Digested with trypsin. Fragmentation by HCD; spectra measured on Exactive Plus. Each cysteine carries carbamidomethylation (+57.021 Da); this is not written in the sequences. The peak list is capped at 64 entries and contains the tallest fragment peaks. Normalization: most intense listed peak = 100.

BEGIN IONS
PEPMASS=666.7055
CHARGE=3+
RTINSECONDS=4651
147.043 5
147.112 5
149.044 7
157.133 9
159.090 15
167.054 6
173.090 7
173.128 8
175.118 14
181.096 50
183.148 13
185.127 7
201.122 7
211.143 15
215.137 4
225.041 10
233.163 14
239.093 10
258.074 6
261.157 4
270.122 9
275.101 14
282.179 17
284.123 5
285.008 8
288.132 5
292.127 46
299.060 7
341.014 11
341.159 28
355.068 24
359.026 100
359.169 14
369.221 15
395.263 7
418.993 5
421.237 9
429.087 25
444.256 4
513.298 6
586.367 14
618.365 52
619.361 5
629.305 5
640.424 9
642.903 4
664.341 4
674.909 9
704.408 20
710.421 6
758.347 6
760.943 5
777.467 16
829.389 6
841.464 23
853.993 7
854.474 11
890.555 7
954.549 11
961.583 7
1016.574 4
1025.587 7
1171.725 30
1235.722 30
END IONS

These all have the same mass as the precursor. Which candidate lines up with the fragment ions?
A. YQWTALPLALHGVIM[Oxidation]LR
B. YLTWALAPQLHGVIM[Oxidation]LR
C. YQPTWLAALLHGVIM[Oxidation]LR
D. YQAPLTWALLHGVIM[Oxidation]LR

Candidate A.

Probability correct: 99%
Matched peaks: 159.09 imm W, 175.12 y1, 275.10 b2-NH3, 282.18 int. ALP, 292.13 b2, 341.16 int. WTA-H2O, 359.17 int. WTA, 395.26 int. ALPL, 421.24 y7^2+, 513.30 y9^2+, 586.37 y11-CH4SO^2+, 618.37 y11^2+, 642.90 y12-CH4SO^2+, 674.91 y12^2+, 704.41 y6, 710.42 y13^2+, 760.94 y14^2+, 777.47 y7-CH4SO, 841.46 y7, 853.99 y15^2+, 890.56 y8-CH4SO, 954.55 y8, 961.58 y9-CH4SO, 1025.59 y9, 1171.73 y11-CH4SO, 1235.72 y11